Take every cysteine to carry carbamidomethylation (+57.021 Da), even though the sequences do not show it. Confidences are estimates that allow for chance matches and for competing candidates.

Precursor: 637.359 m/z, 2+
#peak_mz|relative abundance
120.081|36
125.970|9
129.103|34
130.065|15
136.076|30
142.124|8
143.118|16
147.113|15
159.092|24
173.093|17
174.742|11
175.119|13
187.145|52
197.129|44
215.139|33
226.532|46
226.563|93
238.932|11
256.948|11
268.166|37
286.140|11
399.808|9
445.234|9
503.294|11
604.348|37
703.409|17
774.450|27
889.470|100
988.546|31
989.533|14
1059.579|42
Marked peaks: 175.119 -> y1 +R, 503.294 -> y5, 604.348 -> y6 +T, 703.409 -> y7 +V, 774.450 -> y8 +A, 889.470 -> y9 +D, 445.234 -> y9^2, 988.546 -> y10 +V, 1059.579 -> y11 +A, 215.139 -> b2 +IT, 197.129 -> b2-H2O, 268.166 -> b3-H2O, 187.145 -> a2, 173.093 -> int. TA, 286.140 -> int. AVD
Match: ITAVDAVTAVASR
Conf.: confident, 99%
Modified residues: none
Matched intensity: 56%
Cleavages seen: 8 of 12
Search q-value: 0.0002
Neutral mass: 1272.703 Da
Residues whose order the peaks leave open: I1-T2, A9-S12

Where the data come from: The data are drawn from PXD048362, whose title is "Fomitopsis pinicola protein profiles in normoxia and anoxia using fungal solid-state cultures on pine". The sample analysed here came from Fomitopsis pinicola. Cleavage enzyme: trypsin. Run on Orbitrap Exploris 480.